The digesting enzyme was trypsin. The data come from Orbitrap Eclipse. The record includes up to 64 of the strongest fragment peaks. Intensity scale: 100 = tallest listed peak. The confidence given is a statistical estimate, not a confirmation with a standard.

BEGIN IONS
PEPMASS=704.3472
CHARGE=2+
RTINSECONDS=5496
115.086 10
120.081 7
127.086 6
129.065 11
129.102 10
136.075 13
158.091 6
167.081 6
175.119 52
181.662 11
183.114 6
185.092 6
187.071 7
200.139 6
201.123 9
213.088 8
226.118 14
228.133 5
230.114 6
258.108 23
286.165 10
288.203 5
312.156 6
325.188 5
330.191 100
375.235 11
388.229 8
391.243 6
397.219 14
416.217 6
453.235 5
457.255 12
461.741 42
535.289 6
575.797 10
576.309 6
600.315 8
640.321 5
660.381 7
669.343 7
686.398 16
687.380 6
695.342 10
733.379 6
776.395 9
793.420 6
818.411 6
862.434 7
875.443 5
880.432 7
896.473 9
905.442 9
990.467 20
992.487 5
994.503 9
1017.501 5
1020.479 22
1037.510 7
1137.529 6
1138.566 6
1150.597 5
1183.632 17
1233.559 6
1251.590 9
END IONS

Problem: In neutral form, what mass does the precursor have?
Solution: A neutral mass of 1406.680 Da follows from (m/z − 1.00728) × 2.

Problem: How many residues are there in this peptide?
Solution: Peptide length = 12 residues.

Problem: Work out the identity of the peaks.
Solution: 175.119 [y1], 793.420 [y6], 397.219 [y6^2], 461.741 [y7^2], 1037.510 [y8], 1150.597 [y9], 575.797 [y9^2], 640.321 [y10^2], 129.065 [b2], 258.108 [b3], 1233.559 [b11], 158.091 [y1-17], 776.395 [y6-17], 905.442 [y7-17], 453.235 [y7-17^2], 1020.479 [y8-17], 230.114 [a3], 695.342 [prec-18^2], 136.075 [immonium Y]

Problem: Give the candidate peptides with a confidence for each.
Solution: AGEIDEAEYVRR (99%)

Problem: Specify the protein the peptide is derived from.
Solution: 5-methyltetrahydropteroyltriglutamate--homocysteine methyltransferase (metE, P9WK07), residues 455 to 466.